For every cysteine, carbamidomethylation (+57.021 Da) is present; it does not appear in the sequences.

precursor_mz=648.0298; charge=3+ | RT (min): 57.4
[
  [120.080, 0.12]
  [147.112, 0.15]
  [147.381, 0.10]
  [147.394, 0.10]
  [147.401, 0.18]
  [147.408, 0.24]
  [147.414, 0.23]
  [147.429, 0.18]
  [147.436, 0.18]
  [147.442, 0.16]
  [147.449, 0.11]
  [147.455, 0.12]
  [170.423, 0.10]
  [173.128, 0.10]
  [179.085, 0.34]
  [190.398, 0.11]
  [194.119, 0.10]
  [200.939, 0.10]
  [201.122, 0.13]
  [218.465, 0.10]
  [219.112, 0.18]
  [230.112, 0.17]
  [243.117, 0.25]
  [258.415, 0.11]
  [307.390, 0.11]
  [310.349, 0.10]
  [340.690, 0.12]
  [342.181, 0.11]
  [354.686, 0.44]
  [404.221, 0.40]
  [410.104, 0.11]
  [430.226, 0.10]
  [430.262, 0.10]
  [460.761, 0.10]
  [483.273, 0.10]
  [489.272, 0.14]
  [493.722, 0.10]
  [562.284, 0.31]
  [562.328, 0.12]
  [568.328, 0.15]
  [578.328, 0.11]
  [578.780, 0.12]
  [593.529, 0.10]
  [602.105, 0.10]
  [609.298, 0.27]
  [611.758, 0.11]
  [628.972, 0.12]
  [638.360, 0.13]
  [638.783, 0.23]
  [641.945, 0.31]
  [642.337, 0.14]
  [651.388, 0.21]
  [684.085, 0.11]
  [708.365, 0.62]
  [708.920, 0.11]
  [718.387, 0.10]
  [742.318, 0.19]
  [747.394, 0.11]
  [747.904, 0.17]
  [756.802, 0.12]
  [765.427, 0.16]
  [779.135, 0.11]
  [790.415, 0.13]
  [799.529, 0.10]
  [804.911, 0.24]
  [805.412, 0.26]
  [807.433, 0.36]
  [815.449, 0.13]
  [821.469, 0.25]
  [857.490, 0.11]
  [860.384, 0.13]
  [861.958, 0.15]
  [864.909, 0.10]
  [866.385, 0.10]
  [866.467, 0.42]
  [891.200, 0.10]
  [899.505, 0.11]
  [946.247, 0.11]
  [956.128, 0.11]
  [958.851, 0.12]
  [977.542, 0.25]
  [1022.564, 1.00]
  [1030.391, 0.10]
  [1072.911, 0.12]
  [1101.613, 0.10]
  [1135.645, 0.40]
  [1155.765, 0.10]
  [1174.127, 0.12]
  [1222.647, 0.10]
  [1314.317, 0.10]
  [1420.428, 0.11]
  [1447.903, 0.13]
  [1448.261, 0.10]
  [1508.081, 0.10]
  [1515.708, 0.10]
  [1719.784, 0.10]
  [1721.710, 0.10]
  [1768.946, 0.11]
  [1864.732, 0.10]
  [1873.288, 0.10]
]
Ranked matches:
  TQAPPNVVLGVTNPFFIK (confidence 99%)
Modified residues: none; Formula: C92H144N22O24; Bonds covered: 11 of 17
Assignments:
1022.564: y9
708.365: b7
866.467: y7
1135.645: y10
807.433: b8
609.298: b6
821.469: y15++
977.542: b10
651.388: y5
230.112: b2
765.427: y6
147.112: y1
568.328: y10++
790.415: b8-NH3
120.080: imm F
483.273: y8++

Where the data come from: The sample: run type: standard. The fragments were produced by HCD. Origin: chemical peptide synthesis.